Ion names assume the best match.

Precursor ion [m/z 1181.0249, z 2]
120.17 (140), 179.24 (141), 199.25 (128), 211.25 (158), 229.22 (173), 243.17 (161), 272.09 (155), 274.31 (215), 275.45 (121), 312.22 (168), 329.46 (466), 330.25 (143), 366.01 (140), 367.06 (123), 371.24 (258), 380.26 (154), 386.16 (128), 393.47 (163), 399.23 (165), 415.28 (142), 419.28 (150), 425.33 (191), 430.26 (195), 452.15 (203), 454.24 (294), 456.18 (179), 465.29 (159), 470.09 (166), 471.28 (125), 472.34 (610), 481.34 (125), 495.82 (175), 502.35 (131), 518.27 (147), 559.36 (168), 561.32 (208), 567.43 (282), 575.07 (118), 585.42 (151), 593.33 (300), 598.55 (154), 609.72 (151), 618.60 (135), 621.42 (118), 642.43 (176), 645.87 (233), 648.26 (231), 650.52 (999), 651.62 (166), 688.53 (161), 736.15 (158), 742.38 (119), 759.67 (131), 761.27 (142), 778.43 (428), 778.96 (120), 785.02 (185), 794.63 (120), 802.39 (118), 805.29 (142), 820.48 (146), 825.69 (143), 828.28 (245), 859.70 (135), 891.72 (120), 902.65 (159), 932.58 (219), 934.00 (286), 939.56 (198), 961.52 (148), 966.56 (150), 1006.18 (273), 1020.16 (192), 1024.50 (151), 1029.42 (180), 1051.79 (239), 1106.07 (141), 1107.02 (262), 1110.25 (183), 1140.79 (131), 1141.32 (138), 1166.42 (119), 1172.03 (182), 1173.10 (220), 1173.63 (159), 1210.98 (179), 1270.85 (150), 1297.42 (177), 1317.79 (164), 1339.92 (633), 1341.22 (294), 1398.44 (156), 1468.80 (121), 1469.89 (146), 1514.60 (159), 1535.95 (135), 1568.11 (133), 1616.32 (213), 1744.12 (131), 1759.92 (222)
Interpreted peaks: 329.46 y3+, 430.26 y4+, 593.33 y5+, 650.52 y6+, 778.43 y7+, 891.72 y8+, 1051.79 y9+, 1339.92 y11+, 1468.80 y12+, 1759.92 y15+, 274.31 b2+, 371.24 b3-NH3+, 472.34 b4-NH3+, 585.42 b5-NH3+, 642.43 b6-NH3+, 120.17 imm(F), 651.62 y6+ isotope
What it could be:
1) C[+57.0215]INTLGSFEC[+57.0215]QC[+57.0215]LQGYTGPR: possible
2) C[+57.0215]LNTLGSFEC[+57.0215]QC[+57.0215]LQGYTGPR: possible
Observed mass: 2360.035 Da

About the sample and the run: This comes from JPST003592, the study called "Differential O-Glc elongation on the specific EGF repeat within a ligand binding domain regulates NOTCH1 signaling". Organisms in this study: Homo sapiens and Mus musculus. Protease: trypsin. Run on Orbitrap Fusion, fragmented with HCD. MS2 resolution: low (0.5 m/z tolerance).